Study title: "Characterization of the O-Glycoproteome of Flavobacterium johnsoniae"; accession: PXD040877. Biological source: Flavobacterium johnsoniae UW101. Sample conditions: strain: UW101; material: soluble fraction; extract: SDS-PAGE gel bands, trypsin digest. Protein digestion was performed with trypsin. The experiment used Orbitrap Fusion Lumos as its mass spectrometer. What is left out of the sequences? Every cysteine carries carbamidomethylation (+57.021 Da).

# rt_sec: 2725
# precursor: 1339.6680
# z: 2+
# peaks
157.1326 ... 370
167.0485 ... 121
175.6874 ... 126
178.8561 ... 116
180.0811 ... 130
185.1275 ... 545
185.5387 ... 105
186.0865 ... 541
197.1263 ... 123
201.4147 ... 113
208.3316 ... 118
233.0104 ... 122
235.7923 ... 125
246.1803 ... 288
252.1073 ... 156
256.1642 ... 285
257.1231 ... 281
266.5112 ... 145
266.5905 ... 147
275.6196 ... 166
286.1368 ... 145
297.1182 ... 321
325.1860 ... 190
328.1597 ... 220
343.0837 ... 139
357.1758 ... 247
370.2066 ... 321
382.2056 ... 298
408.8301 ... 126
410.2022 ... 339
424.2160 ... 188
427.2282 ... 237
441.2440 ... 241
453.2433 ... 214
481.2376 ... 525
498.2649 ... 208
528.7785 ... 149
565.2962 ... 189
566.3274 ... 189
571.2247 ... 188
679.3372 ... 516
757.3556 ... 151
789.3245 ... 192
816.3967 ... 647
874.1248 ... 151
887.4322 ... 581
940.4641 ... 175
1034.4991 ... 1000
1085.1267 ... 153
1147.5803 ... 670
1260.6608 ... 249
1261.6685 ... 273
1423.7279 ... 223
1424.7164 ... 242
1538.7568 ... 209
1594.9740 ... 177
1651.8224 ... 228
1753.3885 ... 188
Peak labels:
y2	246.1803
y5	565.2962
y6	679.3372
y7	816.3967
y8	887.4322
y9	1034.4991
y10	1147.5803
y11	1260.6608
y12	1423.7279
y13	1538.7568
b2	185.1275
b3	256.1642
b4	370.2066
b5	441.2440
b6	498.2649
b5-NH3	424.2160
b6-NH3	481.2376
a2	157.1326
internal-AN	186.0865
internal-HN	252.1073
internal-ANA	257.1231
internal-GID	286.1368
internal-AGID	357.1758
y11 13C	1261.6685
First choice: AIANAGIDAETLDYIIFAHNFGDVK
Confidence in the match: secure, 99%
Alternatives: none close
Mods: none | Monoisotopic mass: 2677.3388 Da | Bond coverage: 15 of 24 | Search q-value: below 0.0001 | Taxon: Flavobacterium johnsoniae | Precursor neutral mass: 2677.321 Da | Order taken from the database: A1-I2, I7-L12, F21-D23, V24-K25